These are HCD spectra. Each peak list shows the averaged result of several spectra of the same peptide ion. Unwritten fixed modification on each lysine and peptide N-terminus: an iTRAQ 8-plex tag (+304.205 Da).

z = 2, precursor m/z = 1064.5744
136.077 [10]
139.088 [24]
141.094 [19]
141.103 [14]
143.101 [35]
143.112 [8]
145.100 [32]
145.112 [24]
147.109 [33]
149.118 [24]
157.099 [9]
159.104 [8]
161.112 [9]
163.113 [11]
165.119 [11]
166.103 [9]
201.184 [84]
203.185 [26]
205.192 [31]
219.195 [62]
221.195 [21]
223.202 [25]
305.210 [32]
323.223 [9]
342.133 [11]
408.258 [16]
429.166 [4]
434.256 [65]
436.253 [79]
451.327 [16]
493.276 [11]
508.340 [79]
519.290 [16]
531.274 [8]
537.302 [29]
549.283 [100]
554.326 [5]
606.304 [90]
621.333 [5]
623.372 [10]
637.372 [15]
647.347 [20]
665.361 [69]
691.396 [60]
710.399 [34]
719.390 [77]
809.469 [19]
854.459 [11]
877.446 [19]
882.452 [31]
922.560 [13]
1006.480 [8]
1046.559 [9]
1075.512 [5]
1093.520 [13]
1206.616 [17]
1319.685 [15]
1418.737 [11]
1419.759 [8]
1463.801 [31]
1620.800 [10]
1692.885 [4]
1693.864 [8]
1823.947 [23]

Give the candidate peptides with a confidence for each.
1. MTQPDESILVSDGK | firm, 99%

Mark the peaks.
508.34	y2
436.25	b1
665.36	b3
710.40	y4
305.21	whole tag
1463.80	y11
537.30	b2
647.35	b3-H2O
809.47	y5
877.45	b5
1206.62	b8
519.29	b2-H2O
408.26	a1
451.33	y1
637.37	a3
1319.69	b9
1093.52	b7
922.56	y6
342.13	internal-PDE
1418.74	b10
623.37	y3
1620.80	b12
1693.86	y13 M+1
1419.76	b10 M+1
1006.48	b6
1075.51	b7-H2O
1692.89	y13
429.17	internal-PDES

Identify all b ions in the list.
b1, b2, b3, b5, b6, b7, b8, b9, b10 and b12.

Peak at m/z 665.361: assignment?
The m/z 665.361 peak is b3, meaning the first 3 residues (MTQ), charge 1+.

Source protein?
Outer-membrane lipoprotein carrier protein (lolA, P61316), residues 72 to 85.